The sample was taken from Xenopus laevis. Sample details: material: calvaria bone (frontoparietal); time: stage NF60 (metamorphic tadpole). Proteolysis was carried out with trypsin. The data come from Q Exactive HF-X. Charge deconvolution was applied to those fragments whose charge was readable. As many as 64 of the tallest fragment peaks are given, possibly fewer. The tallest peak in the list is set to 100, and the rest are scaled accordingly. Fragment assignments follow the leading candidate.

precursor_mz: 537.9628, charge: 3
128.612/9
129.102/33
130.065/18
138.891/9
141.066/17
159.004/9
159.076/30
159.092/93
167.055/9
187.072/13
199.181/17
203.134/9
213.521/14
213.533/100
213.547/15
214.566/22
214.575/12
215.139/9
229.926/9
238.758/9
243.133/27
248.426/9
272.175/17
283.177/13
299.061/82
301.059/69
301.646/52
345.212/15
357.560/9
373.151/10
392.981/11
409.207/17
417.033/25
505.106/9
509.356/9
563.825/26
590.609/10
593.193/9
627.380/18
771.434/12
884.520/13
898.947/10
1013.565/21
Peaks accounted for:
* 345.212 = y(3)
* 627.380 = y(6)
* 771.434 = y(8)
* 884.520 = y(9)
* 1013.565 = y(10)
* 563.825 = y(11)++
* 187.072 = b(2)
* 373.151 = b(3)
* 129.102 = y(1)-H2O
* 159.076 = a(2)
* 283.177 = int PGK
* 159.092 = W immonium
Suggested sequence: GEWLIELGSPGKPTK
Match probability: 99%
Modifications: none
Calculated monoisotopic mass: 1610.8668 Da
Explained intensity: 31%
Bonds covered: 8 of 14
Protein: Uncharacterized protein LOC108696888 isoform X1 (LOC108696888, A0A8J1L877)
Position in protein: 2972-2986